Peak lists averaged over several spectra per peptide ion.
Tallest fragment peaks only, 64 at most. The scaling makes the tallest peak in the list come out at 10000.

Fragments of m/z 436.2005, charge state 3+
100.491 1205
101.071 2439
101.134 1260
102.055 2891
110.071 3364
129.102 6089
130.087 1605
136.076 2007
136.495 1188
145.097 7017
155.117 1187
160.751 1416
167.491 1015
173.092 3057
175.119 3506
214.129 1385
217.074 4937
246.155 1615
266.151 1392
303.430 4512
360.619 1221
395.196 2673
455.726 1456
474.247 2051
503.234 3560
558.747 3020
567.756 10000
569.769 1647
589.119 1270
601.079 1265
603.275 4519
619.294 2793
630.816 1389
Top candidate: TAETDEEREAR, 99%
Monoisotopic mass: 1305.5797 Da
Share of listed intensity explained: 48%
Marked peaks: y9^2+ = 567.756 | a2 = 145.097 | y10^2+ = 603.275 | y8^2+ = 503.234 | y1 = 175.119 | b2 = 173.092 | y9-18^2+ = 558.747 | E immonium = 102.055 | y6^2+ = 395.196 | y2 = 246.155 | y4^2+ = 266.151

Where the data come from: Sample organism: Escherichia coli. The experiment used HCD for fragmentation.